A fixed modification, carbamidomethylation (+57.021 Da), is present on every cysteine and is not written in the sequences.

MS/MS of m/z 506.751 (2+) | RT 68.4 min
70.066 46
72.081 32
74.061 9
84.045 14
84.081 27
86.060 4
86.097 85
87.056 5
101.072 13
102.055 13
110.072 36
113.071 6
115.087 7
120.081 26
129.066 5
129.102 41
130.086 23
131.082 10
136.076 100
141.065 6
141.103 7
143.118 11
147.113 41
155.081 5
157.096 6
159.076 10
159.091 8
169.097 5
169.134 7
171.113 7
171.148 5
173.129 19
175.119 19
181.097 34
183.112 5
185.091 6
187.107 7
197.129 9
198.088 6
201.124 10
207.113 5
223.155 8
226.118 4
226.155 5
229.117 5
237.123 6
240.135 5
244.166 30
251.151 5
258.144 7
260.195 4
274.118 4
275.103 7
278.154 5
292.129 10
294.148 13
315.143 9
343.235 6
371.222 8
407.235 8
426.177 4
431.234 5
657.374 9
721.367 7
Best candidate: YQWQIM(ox)K (highly likely)
Modified residues: oxidation on M6 | Theoretical neutral mass: 1011.4848 Da | Intensity explained: 46% | Bond coverage: 4 of 6 | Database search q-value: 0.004 | Protein match: Leucine--tRNA ligase (lars-1, Q09996) | Residues: 153-159 | Measured neutral mass: 1011.487 Da
Marked peaks:
70.066 46 none
72.081 32 none
74.061 9 none
84.045 14 imm. Q-NH3
84.081 27 imm. K-NH3
86.060 4 none
86.097 85 imm. L/I
87.056 5 none
101.072 13 imm. Q
102.055 13 none
110.072 36 none
113.071 6 none
115.087 7 none
120.081 26 none
129.066 5 none
129.102 41 y_1-H2O
130.086 23 y_1-NH3
131.082 10 none
136.076 100 imm. Y
141.065 6 none
141.103 7 none
143.118 11 none
147.113 41 y_1
155.081 5 none
157.096 6 none
159.076 10 none
159.091 8 imm. W
169.097 5 none
169.134 7 none
171.113 7 none
171.148 5 none
173.129 19 none
175.119 19 none
181.097 34 none
183.112 5 none
185.091 6 none
187.107 7 none
197.129 9 none
198.088 6 none
201.124 10 none
207.113 5 none
223.155 8 none
226.118 4 none
226.155 5 none
229.117 5 none
237.123 6 none
240.135 5 none
244.166 30 none
251.151 5 none
258.144 7 none
260.195 4 none
274.118 4 b_2-H2O
275.103 7 b_2-NH3
278.154 5 none
292.129 10 b_2
294.148 13 y_2
315.143 9 none
343.235 6 y_3-CH4SO
371.222 8 none
407.235 8 y_3
426.177 4 none
431.234 5 none
657.374 9 y_5-CH4SO
721.367 7 y_5

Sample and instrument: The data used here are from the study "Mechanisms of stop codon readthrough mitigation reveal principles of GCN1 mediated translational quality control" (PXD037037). The study covers Caenorhabditis elegans and Homo sapiens. The digest was prepared with trypsin. MS/MS on Q Exactive HF, fragmentation by HCD.